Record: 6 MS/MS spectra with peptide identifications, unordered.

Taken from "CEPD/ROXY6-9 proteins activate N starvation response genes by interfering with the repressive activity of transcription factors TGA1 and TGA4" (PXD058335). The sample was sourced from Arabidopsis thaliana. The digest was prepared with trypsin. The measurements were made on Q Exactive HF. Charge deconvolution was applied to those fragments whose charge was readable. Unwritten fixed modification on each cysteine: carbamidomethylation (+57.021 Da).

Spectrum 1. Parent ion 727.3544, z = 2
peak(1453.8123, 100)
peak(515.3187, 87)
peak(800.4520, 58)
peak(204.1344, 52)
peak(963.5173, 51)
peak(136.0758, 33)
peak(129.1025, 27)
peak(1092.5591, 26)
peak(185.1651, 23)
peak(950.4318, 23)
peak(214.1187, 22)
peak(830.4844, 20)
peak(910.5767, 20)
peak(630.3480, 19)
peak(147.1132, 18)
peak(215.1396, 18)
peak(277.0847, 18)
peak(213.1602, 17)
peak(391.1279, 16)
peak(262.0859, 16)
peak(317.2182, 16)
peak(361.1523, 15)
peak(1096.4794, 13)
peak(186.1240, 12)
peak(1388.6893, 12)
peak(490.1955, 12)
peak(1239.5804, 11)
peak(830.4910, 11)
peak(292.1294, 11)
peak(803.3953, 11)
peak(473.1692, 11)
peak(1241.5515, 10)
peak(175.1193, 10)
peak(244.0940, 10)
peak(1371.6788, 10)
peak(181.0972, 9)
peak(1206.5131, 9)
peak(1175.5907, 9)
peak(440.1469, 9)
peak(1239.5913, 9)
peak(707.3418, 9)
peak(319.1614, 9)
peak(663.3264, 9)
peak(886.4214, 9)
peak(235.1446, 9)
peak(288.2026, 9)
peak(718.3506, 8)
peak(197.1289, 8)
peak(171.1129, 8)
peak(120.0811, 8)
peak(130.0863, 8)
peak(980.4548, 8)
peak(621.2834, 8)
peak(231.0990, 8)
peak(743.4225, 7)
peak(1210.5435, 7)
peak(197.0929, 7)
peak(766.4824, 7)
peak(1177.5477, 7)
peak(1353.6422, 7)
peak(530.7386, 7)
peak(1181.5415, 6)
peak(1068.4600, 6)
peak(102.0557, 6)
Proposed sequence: VNM[Oxidation]EYGLDPTIGK picked at isotope +1
Certainty: very likely, 90%
Chemical formula: C63H101N15O22S
Explained intensity: 57%
Ion assignments: y(1) = 147.1132; y(2) = 204.1344; y(3) = 317.2182; y(5) = 515.3187; y(6) = 630.3480; y(7) = 743.4225; y(8) = 800.4520; y(9) = 963.5173; y(10) = 1092.5591; y(11) = 1239.5913; y(12) = 1353.6422; b(2) = 214.1187; b(3) = 361.1523; b(4) = 490.1955; y(1)-H2O = 129.1025; y(1)-NH3 = 130.0863; y(11)-CH4SO = 1175.5907; b(2)-NH3 = 197.0929; b(4)-NH3 = 473.1692; a(2) = 186.1240; precursor-NH3++ = 718.3506; internal GL = 171.1129; internal TI-H2O = 197.1289; internal TI = 215.1396; internal NM[Oxidation] = 262.0859; internal M[Oxidation]E = 277.0847; internal NM[Oxidation]E = 391.1279; internal M[Oxidation]EY = 440.1469; imm E = 102.0557; imm Y = 136.0758

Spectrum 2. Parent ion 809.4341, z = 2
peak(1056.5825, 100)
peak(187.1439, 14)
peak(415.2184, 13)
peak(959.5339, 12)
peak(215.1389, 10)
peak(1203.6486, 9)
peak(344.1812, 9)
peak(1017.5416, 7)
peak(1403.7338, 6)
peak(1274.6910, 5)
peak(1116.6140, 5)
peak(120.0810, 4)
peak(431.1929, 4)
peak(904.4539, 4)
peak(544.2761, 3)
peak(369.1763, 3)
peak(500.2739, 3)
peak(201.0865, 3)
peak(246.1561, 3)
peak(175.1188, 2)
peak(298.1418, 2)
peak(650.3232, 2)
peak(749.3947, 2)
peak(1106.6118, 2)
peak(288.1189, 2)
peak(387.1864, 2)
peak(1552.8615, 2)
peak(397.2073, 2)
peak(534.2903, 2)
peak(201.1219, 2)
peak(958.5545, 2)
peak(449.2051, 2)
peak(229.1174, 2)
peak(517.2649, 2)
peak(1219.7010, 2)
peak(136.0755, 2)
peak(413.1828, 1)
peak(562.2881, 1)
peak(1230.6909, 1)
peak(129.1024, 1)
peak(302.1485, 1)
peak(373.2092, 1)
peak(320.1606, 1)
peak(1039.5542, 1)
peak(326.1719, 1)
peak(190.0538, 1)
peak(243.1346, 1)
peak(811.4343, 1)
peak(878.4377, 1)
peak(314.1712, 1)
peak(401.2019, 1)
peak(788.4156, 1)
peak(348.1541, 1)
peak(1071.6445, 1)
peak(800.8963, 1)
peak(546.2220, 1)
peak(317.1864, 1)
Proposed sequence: TIEAFPPIVFAGEAR
Certainty: near certain, 99%
Chemical formula: C76H116N18O21
Explained intensity: 76%
Ion assignments: y(1) = 175.1188; y(2) = 246.1561; y(6) = 650.3232; y(7) = 749.3947; y(9) = 959.5339; y(10) = 1056.5825; y(11) = 1203.6486; y(12) = 1274.6910; y(13) = 1403.7338; b(2) = 215.1389; b(3) = 344.1812; b(4) = 415.2184; b(5) = 562.2881; y(10)-NH3 = 1039.5542; b(3)-H2O = 326.1719; b(4)-H2O = 397.2073; b(5)-H2O = 544.2761; a(2) = 187.1439; a(5) = 534.2903; internal EA = 201.0865; internal IE = 243.1346; internal IEA = 314.1712; internal EAF = 348.1541; imm F = 120.0810

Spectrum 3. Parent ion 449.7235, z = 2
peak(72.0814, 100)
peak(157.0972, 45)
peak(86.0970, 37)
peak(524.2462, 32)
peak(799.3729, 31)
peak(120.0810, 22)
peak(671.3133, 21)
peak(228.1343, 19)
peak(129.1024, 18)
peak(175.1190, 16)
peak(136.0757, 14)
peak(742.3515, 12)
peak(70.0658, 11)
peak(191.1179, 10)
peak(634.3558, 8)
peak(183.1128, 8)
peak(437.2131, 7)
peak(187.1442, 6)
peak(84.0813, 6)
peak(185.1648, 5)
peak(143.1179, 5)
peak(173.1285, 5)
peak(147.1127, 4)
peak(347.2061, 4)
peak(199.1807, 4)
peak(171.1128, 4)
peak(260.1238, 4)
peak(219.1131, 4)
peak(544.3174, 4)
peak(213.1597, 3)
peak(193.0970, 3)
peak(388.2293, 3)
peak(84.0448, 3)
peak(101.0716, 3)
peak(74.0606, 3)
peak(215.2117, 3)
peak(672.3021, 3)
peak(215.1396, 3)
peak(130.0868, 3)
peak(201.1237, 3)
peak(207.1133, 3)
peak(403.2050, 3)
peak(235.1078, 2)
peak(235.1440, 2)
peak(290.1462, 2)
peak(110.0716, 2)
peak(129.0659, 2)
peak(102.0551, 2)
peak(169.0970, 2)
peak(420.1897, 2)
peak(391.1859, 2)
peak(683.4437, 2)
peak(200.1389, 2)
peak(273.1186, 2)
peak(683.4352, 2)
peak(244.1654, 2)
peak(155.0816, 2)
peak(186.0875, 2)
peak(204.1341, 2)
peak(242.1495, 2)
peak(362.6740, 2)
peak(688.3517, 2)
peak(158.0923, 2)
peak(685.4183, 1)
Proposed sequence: VGAFSFDR
Certainty: near certain, 99%
Chemical formula: C41H59N11O12
Explained intensity: 66%
Ion assignments: y(1) = 175.1190; y(2) = 290.1462; y(3) = 437.2131; y(4) = 524.2462; y(5) = 671.3133; y(6) = 742.3515; y(7) = 799.3729; b(2) = 157.0972; b(3) = 228.1343; y(1)-NH3 = 158.0923; y(2)-NH3 = 273.1186; y(3)-NH3 = 420.1897; y(6)-H2O++ = 362.6740; y(7)-H2O++ = 391.1859; a(2) = 129.1024; a(3) = 200.1389; internal GA-CO = 101.0716; internal GA = 129.0659; internal AF-CO = 191.1179; internal FS-CO = 207.1133; internal AF = 219.1131; internal FS = 235.1078; imm V = 72.0814; imm F = 120.0810

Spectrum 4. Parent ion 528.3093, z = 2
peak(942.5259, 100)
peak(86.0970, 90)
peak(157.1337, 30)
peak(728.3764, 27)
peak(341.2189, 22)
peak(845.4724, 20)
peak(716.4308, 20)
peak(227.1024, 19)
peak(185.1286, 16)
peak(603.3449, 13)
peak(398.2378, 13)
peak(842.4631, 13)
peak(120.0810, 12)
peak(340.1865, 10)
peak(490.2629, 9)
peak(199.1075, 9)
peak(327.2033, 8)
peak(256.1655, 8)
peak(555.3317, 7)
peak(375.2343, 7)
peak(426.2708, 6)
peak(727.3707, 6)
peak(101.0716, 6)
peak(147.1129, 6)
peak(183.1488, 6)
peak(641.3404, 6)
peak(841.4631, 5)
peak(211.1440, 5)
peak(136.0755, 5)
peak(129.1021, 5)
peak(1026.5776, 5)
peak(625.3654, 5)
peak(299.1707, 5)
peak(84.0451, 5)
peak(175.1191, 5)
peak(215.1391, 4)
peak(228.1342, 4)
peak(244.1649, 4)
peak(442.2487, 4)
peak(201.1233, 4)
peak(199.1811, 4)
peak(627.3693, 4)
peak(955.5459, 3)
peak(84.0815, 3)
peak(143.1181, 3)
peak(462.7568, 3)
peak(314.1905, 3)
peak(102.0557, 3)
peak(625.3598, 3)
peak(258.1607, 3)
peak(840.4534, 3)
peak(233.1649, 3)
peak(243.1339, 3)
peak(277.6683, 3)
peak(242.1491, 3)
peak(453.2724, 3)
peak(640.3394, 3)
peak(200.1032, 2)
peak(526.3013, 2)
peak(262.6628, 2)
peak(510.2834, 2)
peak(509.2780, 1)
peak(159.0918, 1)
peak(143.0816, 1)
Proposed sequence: IPELLDLSR
Certainty: near certain, 99%
Chemical formula: C47H82N12O15
Explained intensity: 55%
Ion assignments: y(1) = 175.1191; y(3) = 375.2343; y(4) = 490.2629; y(5) = 603.3449; y(6) = 716.4308; y(7) = 845.4724; y(8) = 942.5259; b(2) = 211.1440; b(3) = 340.1865; b(4) = 453.2724; y(8)-H2O++ = 462.7568; a(2) = 183.1488; internal PE-CO = 199.1075; internal LS = 201.1233; internal EL-CO = 215.1391; internal PE = 227.1024; internal EL = 243.1339; imm E-H2O = 84.0451; imm L/I = 86.0970; imm E = 102.0557

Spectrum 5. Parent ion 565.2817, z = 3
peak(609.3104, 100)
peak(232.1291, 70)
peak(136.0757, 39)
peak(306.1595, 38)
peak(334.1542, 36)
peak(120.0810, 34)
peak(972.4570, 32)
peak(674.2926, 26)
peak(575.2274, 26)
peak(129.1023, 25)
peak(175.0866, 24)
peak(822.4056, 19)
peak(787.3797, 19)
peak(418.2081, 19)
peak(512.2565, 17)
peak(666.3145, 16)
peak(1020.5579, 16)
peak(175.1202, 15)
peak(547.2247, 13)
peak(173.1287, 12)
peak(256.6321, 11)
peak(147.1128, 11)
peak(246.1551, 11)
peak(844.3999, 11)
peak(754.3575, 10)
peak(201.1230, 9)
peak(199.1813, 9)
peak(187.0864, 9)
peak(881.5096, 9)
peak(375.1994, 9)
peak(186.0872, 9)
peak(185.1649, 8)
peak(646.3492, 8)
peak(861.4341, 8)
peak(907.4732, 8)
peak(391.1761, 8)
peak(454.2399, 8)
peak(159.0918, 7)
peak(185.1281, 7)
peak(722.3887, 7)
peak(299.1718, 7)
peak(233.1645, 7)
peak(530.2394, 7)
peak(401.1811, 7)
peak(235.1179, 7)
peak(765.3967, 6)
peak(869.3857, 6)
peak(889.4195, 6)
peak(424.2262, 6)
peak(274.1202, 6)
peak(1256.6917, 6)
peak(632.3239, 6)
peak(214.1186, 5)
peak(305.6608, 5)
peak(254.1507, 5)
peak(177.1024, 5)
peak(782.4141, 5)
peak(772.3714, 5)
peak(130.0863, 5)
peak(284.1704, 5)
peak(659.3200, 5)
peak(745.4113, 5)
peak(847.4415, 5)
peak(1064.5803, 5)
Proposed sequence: [Gln->pyro-Glu]-QYYHVLGQLPHEAR
Certainty: near certain, 99%
Chemical formula: C78H112N22O21
Explained intensity: 40%
Ion assignments: y(1) = 175.1202; y(2) = 246.1551; y(3) = 375.1994; y(4) = 512.2565; y(4)++ = 256.6321; y(5) = 609.3104; y(6) = 722.3887; y(8) = 907.4732; y(8)++ = 454.2399; y(9) = 1020.5579; y(11) = 1256.6917; b(4) = 575.2274; b(5) = 674.2926; b(6) = 787.3797; b(7) = 844.3999; b(8) = 972.4570; internal LGQ = 299.1718; imm Y = 136.0757

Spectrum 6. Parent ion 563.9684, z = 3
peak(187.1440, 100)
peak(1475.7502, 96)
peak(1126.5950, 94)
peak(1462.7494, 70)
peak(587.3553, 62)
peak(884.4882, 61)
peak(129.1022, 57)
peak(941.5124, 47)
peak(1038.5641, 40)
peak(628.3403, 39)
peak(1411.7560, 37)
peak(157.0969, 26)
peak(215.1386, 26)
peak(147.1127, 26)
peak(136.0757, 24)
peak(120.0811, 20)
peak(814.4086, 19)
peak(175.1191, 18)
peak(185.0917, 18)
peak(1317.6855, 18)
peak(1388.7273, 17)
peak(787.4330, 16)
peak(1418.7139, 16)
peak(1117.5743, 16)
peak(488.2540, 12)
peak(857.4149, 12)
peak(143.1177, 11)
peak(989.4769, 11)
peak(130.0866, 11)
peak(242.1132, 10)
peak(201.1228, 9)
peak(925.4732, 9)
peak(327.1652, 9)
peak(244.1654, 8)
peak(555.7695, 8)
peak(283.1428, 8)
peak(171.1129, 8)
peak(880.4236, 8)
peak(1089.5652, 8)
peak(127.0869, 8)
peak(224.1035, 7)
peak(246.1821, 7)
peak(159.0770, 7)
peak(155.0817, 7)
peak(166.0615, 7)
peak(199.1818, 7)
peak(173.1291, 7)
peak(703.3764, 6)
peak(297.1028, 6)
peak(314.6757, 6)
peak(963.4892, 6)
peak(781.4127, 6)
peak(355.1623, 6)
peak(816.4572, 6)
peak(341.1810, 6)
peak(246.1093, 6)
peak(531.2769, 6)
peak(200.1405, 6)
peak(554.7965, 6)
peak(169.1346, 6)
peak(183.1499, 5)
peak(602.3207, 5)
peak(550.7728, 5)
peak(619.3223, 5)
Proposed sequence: TLSASLKDM[Oxidation]VPNIER
Certainty: near certain, 99%
Chemical formula: C71H124N20O25S
Explained intensity: 34%
Ion assignments: y(1) = 175.1191; y(5) = 628.3403; y(5)++ = 314.6757; y(8) = 989.4769; y(9) = 1117.5743; y(11) = 1317.6855; y(12) = 1388.7273; y(13) = 1475.7502; b(2) = 215.1386; b(8) = 816.4572; b(9) = 963.4892; y(7)-NH3 = 857.4149; y(8)-CH4SO = 925.4732; y(9)-NH3++ = 550.7728; y(13)-CH4SO = 1411.7560; a(2) = 187.1440; internal SAS = 246.1093